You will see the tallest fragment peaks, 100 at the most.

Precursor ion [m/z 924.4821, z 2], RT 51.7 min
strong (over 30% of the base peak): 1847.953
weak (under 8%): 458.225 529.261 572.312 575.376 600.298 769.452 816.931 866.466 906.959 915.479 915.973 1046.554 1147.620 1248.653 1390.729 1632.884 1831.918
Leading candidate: NTLEAATTYNH(cam)TLITK
Confidence: fairly confident, 90%
Elemental formula: C80H130N22O28 | Error: +3.9 ppm | Cleavages seen: 8 of 15 | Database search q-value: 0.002 | Protein match: Minor capsid protein (A0A6M4B9U3)
Explained peaks: 1847.953 parent | 915.973 parent-NH3 2+ | 529.261 b5 | 915.479 parent-H2O 2+ | 458.225 b4 | 1248.653 y10 | 600.298 b6 | 1390.729 y12 | 816.931 y14 2+ | 575.376 y5 | 769.452 y6 | 1147.620 y9 | 1046.554 y8 | 866.466 y7-NH3

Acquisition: The proteins underwent trypsin digestion. Instrument of acquisition: timsTOF HT.